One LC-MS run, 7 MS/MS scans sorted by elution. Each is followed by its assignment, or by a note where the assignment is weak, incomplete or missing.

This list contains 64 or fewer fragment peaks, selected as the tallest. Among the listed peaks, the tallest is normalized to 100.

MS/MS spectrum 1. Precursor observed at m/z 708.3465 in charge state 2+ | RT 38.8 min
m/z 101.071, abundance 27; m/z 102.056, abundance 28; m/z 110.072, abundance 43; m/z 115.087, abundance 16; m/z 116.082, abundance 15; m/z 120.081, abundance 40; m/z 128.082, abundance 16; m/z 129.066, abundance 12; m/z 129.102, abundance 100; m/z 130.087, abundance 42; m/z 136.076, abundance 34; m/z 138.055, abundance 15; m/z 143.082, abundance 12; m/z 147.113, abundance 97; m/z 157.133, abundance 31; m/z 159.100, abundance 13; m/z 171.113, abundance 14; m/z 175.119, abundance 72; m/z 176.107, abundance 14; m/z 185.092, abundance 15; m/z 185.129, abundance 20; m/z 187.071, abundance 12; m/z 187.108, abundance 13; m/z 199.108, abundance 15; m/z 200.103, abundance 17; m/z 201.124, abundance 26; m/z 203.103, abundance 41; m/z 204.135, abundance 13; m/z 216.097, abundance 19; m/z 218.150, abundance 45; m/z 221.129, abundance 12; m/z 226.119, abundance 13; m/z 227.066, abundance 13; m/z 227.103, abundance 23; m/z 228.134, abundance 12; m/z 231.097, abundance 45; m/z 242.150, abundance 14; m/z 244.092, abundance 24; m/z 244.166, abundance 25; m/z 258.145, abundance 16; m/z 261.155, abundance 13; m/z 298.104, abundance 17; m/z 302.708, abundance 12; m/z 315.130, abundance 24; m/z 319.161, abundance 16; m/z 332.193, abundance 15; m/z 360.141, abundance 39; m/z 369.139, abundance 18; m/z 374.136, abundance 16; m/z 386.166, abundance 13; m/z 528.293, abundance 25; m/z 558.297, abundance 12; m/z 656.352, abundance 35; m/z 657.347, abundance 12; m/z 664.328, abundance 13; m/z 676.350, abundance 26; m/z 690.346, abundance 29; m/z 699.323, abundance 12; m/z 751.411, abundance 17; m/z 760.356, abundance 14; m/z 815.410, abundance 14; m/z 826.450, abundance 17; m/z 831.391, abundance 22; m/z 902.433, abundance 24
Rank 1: TEELQHM[Oxidation]ALEAK
Probability: 0.50
Alternatives: something else, probability 0.50
Peak annotations: {"147.11": "y1", "218.15": "y2", "815.41": "y7", "231.10": "b2", "360.14": "b3", "129.10": "y1-18", "130.09": "y1-17", "201.12": "y2-17", "751.41": "y7-64", "203.10": "a2", "676.35": "p-64(2+)", "101.07": "immonium Q", "102.06": "immonium E", "110.07": "immonium H"}

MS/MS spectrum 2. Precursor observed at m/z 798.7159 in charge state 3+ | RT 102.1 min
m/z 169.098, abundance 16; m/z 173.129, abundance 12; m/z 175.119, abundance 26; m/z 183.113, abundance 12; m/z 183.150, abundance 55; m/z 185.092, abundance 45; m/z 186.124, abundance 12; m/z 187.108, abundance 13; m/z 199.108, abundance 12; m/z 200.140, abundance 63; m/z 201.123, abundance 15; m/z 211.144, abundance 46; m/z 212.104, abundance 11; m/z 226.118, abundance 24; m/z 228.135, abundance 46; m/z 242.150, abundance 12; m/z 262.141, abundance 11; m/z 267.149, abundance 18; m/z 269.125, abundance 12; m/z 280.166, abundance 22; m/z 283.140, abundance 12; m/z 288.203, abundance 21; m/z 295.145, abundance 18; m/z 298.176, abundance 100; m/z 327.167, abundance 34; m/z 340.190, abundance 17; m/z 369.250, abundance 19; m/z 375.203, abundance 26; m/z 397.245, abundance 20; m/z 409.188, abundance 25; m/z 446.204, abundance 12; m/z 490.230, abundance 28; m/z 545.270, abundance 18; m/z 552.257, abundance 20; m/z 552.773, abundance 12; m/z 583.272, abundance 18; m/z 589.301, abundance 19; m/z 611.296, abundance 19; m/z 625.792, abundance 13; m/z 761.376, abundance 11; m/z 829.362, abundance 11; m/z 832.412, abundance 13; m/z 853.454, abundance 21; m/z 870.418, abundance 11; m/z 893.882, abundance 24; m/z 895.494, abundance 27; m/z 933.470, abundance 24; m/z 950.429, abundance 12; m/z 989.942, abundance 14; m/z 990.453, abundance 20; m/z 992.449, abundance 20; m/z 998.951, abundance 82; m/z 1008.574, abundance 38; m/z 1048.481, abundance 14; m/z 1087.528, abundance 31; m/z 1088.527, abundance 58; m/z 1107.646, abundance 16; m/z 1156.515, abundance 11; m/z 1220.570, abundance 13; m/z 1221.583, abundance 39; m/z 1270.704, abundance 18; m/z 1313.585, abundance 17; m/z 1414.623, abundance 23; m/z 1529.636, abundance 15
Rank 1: SPIVPIEQDTGTYGC[Carbamidomethyl]LRDEDK selected as M+1
Probability: 0.99
Peak annotations: {"262.14": "y2", "992.45": "y8", "1313.59": "y11", "1414.62": "y12", "829.36": "y14(2+)", "893.88": "y15(2+)", "950.43": "y16(2+)", "998.95": "y17(2+)", "1048.48": "y18(2+)", "185.09": "b2", "298.18": "b3", "397.25": "b4", "989.94": "y17-18(2+)", "280.17": "b3-18", "369.25": "a4", "583.27": "int(PIEQD)"}

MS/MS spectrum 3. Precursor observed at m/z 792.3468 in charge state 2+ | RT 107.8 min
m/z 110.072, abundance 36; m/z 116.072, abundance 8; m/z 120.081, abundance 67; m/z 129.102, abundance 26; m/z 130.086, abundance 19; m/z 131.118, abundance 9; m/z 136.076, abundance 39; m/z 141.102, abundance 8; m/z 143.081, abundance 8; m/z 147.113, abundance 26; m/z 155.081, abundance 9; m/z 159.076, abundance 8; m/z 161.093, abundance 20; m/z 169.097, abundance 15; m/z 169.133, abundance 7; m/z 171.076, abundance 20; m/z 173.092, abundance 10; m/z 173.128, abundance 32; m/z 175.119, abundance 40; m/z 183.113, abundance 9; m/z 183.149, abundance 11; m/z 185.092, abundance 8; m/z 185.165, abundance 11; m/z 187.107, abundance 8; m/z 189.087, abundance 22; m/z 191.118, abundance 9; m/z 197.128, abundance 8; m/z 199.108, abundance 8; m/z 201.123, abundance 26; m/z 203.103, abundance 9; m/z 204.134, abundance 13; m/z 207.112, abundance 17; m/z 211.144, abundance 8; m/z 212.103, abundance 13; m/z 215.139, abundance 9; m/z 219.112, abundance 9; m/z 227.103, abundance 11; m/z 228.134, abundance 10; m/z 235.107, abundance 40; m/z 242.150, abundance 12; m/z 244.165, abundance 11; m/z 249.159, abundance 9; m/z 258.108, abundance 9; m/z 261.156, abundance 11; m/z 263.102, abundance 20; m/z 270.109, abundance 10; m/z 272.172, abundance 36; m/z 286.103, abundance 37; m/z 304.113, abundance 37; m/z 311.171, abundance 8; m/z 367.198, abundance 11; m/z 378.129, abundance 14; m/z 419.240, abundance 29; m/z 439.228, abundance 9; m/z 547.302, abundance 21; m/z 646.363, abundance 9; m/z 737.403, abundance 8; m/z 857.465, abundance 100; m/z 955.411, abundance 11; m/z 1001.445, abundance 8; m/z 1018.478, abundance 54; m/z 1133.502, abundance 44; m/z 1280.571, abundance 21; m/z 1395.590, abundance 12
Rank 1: TSDFDC[Carbamidomethyl]PN[Deamidated]VQFPR
Probability: 0.95
Peak annotations: {"175.12": "y1", "272.17": "y2", "419.24": "y3", "547.30": "y4", "646.36": "y5", "1018.48": "y8", "1133.50": "y9", "1280.57": "y10", "1395.59": "y11", "189.09": "b2", "304.11": "b3", "1001.45": "y8-17", "171.08": "b2-18", "286.10": "b3-18", "161.09": "a2", "378.13": "int(DFD)", "120.08": "immonium F"}

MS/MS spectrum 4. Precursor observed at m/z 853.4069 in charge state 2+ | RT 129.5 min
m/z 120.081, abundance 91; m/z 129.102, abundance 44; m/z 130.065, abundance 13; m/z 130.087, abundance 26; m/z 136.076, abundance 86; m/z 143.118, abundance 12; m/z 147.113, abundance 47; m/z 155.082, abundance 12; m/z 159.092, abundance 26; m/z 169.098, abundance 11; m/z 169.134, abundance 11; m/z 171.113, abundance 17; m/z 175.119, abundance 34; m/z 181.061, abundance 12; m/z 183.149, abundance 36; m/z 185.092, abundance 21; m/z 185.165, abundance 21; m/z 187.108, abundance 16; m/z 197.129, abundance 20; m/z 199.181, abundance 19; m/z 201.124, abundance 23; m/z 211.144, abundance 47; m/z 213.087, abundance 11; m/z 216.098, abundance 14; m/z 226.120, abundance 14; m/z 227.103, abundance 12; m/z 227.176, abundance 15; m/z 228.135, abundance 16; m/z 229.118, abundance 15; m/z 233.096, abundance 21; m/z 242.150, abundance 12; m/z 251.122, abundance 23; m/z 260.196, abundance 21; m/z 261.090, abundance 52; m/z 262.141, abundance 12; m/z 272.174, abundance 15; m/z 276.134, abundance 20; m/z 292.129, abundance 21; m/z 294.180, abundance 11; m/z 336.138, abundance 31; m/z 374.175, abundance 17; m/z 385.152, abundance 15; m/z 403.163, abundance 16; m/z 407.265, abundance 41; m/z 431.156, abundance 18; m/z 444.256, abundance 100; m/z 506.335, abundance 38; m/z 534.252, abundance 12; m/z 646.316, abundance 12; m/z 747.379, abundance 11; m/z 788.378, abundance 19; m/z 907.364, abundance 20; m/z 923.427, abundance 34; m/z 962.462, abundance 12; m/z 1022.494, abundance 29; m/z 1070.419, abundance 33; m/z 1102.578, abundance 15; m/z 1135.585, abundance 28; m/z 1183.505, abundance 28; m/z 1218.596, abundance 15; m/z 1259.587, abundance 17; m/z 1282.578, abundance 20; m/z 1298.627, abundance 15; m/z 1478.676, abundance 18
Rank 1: MFGAYLVNYSDPATR selected as M+1
Probability: 0.99
Peak annotations: {"175.12": "y1", "444.26": "y4", "646.32": "y6", "923.43": "y8", "1022.49": "y9", "1135.59": "y10", "1298.63": "y11", "336.14": "b3", "251.12": "a2", "276.13": "int(FGA)", "292.13": "int(GAY)", "120.08": "immonium F", "136.08": "immonium Y"}

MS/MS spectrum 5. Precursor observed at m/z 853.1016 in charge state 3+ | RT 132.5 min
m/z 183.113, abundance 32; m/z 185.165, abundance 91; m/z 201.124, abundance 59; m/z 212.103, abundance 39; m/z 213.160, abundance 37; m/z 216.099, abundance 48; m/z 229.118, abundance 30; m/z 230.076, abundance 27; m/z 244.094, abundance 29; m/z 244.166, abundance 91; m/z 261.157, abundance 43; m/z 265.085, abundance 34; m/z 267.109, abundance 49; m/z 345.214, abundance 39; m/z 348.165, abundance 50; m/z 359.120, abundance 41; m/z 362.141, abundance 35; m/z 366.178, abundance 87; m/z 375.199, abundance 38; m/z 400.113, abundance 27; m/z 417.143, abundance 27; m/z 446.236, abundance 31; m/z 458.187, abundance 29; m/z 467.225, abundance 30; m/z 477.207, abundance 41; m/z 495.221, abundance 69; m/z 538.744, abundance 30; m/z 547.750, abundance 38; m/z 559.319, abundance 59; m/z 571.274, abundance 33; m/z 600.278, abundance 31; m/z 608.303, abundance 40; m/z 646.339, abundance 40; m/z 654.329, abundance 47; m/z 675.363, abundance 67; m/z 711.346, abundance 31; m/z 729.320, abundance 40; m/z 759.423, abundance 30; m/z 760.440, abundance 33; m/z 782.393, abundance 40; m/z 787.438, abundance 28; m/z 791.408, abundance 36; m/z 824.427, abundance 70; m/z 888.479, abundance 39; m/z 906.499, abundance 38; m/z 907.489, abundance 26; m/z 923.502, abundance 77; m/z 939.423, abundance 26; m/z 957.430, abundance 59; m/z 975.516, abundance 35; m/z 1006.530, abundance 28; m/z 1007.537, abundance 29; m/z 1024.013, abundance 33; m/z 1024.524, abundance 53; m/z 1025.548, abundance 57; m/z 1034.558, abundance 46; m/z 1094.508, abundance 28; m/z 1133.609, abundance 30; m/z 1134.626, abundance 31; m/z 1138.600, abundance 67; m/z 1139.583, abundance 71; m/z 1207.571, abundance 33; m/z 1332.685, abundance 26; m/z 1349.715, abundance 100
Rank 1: EVHELSFDHLPNLHTLDLANNK selected as M+1
Probability: 0.99
Peak annotations: {"261.16": "y2", "375.20": "y3", "446.24": "y4", "559.32": "y5", "787.44": "y7", "888.48": "y8", "1025.55": "y9", "1349.72": "y12", "675.36": "y12(2+)", "229.12": "b2", "366.18": "b3", "495.22": "b4", "608.30": "b5", "957.43": "b8", "547.75": "b9(2+)", "1207.57": "b10", "1007.54": "y9-18", "1332.69": "y12-17", "477.21": "b4-18", "939.42": "b8-18", "538.74": "b9-18(2+)", "201.12": "a2", "467.23": "a4", "212.10": "int(PN)", "267.11": "int(HE)"}

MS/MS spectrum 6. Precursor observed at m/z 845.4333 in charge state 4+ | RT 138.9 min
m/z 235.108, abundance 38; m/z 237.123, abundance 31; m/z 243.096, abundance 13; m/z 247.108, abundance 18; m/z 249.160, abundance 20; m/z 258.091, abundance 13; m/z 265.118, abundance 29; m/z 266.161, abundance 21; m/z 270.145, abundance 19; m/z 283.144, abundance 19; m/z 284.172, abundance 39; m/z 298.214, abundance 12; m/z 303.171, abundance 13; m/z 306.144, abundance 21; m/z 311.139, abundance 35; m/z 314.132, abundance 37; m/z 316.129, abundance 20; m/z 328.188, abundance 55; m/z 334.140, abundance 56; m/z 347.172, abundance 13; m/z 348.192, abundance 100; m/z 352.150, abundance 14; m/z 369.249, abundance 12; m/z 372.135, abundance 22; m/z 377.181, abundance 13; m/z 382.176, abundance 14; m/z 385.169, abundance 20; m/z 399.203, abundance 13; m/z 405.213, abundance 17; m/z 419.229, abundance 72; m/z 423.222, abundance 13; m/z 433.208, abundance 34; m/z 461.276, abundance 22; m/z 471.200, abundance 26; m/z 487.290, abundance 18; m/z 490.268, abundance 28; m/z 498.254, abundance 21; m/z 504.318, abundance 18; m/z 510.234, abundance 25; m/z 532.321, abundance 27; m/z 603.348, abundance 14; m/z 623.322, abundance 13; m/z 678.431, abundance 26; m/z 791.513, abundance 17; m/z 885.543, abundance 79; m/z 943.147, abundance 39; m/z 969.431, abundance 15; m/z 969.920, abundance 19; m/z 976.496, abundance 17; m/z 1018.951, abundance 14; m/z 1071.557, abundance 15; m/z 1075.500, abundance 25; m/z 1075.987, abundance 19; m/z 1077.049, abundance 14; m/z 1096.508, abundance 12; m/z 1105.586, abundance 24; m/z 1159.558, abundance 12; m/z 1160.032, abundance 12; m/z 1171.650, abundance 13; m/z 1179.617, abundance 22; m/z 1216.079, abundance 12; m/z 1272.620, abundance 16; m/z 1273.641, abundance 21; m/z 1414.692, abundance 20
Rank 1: YTSVVPC[Carbamidomethyl]NVFGPHDNYNLQSGHVLPALIHK selected as M+2
Probability: 0.85
Alternatives: something else, probability 0.15
Peak annotations: {"284.17": "y2", "678.43": "y6", "791.51": "y7", "1105.59": "y20(2+)", "943.15": "y25(3+)", "265.12": "b2", "352.15": "b3", "266.16": "y2-18", "247.11": "b2-18", "334.14": "b3-18", "433.21": "b4-18", "237.12": "a2", "298.21": "int(ALI)", "372.14": "int(PC[Carbamidomethyl]N)", "471.20": "int(VPC[Carbamidomethyl]N)", "532.32": "int(PALIH)"}

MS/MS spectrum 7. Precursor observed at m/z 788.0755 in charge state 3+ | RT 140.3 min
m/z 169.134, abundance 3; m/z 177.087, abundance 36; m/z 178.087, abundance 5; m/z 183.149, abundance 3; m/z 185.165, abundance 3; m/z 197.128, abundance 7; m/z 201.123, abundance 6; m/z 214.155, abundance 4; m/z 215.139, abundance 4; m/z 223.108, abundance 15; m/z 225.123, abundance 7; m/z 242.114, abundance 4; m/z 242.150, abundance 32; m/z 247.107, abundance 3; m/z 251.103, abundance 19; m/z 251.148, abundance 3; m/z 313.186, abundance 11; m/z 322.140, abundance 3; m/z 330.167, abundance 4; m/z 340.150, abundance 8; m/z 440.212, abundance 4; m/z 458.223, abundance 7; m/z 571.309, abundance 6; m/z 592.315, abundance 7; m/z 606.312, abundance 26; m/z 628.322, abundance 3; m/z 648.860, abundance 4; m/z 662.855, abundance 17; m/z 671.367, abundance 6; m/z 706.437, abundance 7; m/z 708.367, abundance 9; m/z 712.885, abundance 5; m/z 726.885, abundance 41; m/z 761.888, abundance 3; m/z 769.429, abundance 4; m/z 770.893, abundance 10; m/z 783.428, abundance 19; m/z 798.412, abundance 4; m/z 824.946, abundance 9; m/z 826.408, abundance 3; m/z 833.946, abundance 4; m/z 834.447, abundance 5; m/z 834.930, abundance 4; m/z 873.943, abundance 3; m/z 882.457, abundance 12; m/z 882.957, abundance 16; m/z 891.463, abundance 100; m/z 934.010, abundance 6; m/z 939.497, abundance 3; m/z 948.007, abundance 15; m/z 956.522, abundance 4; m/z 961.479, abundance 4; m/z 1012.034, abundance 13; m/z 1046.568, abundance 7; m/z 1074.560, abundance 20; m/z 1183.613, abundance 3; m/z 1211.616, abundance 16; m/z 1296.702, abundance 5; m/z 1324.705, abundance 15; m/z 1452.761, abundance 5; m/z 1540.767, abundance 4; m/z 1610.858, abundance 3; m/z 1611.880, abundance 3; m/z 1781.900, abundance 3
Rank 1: LQAVDDRYIHLQLTDIQYSA
Probability: 0.99
Peak annotations: {"177.09": "y2", "340.15": "y3", "242.15": "b2", "313.19": "b3", "798.41": "b7", "961.48": "b8", "1074.56": "b9", "1211.62": "b10", "606.31": "b10(2+)", "1324.71": "b11", "662.86": "b11(2+)", "1452.76": "b12", "726.89": "b12(2+)", "783.43": "b13(2+)", "833.95": "b14(2+)", "891.46": "b15(2+)", "948.01": "b16(2+)", "1012.03": "b17(2+)", "322.14": "y3-18", "225.12": "b2-17", "824.95": "b14-18(2+)", "882.46": "b15-18(2+)", "882.96": "b15-17(2+)", "939.50": "b16-17(2+)", "214.16": "a2", "1046.57": "a9", "1296.70": "a11", "197.13": "int(LT-18)", "215.14": "int(LT)", "223.11": "int(YS-28)", "251.10": "int(YS)", "330.17": "int(LTD)", "458.22": "int(QLTD)", "834.45": "b14(2+)+i"}

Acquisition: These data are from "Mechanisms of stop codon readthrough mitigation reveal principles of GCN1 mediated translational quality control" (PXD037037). Species in the dataset: Caenorhabditis elegans and Homo sapiens. The proteins were cleaved with trypsin. Precursors were fragmented using HCD; instrument: Q Exactive HF.